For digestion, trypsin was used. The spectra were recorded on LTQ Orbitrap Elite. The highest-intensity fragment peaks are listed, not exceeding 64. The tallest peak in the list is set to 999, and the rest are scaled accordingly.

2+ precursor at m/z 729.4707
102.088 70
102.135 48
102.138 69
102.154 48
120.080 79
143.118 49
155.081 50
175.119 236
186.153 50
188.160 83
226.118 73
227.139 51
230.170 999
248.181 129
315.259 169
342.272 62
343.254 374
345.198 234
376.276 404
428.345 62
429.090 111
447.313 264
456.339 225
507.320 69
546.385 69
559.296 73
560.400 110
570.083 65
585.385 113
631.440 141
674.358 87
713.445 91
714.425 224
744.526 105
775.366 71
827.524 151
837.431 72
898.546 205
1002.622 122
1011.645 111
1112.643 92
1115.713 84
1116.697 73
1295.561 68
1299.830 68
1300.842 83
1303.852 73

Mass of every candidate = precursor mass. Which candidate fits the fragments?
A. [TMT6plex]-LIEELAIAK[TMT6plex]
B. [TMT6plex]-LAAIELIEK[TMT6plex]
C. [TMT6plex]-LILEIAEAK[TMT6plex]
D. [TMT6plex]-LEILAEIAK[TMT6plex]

(A)
b and y ions matched in the spectrum: 12 for A, 2 for B, 6 for C and 7 for D.

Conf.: secure
Peak assignments: 230.170 intact tag | 315.259 a1 | 343.254 b1 | 376.276 y1 | 428.345 a2 | 447.313 y2 | 456.339 b2 | 560.400 y3 | 585.385 b3 | 631.440 y4 | 714.425 b4 | 744.526 y5 | 898.546 b6 | 1002.622 y7 | 1011.645 b7